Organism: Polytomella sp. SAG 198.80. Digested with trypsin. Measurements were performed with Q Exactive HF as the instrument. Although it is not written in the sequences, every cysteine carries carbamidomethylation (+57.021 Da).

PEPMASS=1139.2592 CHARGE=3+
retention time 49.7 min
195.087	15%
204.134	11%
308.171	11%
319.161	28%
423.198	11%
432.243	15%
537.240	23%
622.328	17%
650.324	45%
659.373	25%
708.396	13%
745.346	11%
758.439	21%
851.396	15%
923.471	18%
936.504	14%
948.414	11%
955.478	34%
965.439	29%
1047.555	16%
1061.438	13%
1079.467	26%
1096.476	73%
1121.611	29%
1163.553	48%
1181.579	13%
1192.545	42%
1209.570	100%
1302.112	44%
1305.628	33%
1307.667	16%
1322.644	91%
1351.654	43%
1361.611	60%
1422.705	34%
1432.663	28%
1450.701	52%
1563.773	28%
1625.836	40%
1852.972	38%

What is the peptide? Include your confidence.
  GHLDNISNNMLIGAINIDNEKPNAVVNLLN[Deamidated]GK [very strong]

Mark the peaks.
195.09 b2; 204.13 y2; 308.17 b3; 319.16 y3; 423.20 b4; 432.24 y4; 537.24 b5; 622.33 a6; 650.32 b6; 659.37 y6; 758.44 y7; 851.40 b8; 948.41 b9-NH3; 965.44 b9; 1047.56 y20 2+; 1079.47 b10-NH3; 1096.48 b10; 1192.55 b11-NH3; 1209.57 b11; 1305.63 b12-NH3; 1322.64 b12; 1422.71 a14; 1450.70 b14; 1563.77 b15; 1625.84 y15; 1852.97 y17